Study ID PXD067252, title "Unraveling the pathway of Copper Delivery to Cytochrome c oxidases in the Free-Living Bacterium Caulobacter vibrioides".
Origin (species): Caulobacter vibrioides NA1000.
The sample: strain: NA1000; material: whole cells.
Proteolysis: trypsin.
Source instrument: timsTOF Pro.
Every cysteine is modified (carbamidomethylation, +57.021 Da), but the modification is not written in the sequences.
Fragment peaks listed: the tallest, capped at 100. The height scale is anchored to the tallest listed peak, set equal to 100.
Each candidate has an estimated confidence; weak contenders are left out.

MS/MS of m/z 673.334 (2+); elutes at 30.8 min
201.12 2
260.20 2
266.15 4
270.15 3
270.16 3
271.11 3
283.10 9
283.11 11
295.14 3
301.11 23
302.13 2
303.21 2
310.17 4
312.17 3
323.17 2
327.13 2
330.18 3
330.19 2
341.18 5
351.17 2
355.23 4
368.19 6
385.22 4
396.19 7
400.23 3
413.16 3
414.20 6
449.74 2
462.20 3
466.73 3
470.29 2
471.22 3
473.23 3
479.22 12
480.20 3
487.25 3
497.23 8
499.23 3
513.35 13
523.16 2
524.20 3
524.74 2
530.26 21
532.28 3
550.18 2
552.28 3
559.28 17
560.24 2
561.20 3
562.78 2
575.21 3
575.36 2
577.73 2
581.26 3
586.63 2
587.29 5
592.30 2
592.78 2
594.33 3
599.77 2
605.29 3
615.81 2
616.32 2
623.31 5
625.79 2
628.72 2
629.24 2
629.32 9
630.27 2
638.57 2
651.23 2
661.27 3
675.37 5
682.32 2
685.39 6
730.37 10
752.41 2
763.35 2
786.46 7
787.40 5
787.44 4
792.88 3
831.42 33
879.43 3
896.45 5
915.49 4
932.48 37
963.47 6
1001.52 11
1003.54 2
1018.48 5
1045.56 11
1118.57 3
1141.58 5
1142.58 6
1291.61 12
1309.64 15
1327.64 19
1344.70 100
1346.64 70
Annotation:
310.17  y2
473.23  y3
530.26  y4
629.32  y5
730.37  y6
831.42  y7
932.48  y8
466.73  y8++
1045.56  y9
301.11  b3
414.20  b4
1141.58  y10-H2O
1142.58  y10-NH3
283.11  b3-H2O
396.19  b4-H2O
497.23  b5-H2O
1018.48  b10-H2O
Call: EGNLTTTVGYYK (0.99)
Molecular formula: C60H92N14O21 | Calculated monoisotopic mass: 1344.6561 Da | Cleavages seen: 8 of 11 | From protein: TonB-dependent receptor (CCNA_03248, A0A0H3CB68) | Protein positions: 433-444 | Protein's organism: Caulobacter vibrioides | Precursor neutral mass: 1344.653 Da | Termini: one end was not made by the enzyme | Order not shown by the fragments: E1-N3, Y11-K12